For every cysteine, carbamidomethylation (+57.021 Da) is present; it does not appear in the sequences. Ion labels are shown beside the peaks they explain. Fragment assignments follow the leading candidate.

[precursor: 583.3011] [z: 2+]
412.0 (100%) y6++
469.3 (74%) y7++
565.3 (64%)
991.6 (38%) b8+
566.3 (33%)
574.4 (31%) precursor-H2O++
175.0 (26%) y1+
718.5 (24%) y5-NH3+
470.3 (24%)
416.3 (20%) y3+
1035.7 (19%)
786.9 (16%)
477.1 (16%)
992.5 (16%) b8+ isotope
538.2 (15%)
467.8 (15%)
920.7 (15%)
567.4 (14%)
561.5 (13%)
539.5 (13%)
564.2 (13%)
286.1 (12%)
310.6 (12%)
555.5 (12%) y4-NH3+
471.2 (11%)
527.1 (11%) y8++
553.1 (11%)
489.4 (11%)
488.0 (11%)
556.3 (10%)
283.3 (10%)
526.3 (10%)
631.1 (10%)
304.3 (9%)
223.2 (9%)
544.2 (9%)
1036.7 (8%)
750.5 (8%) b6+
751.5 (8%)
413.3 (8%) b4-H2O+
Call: LDDSYRLQR
P(correct): 0.98
Modified residues: none; Elemental formula: C49H80N16O17; Mass error: -0.9 ppm; Backbone bonds with an ion: 5 of 8; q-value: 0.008; From protein: Spectrin alpha chain, non-erythrocytic 1 (Sptan1, P16546); Protein's organism: Mus musculus; Residues the ladder does not order: S4-R6, L7-Q8

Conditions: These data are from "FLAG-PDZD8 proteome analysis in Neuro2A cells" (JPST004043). The sample was taken from Mus musculus. The sample: strain: Neuro2A; material: anti-FLAG immunoprecipitate from whole cell extract; extract: anti-FLAG affinity purification, SDS-PAGE. The proteins had been digested by trypsin. The measurements were made on LTQ Orbitrap. Fragment m/z values are accurate only to about 0.5.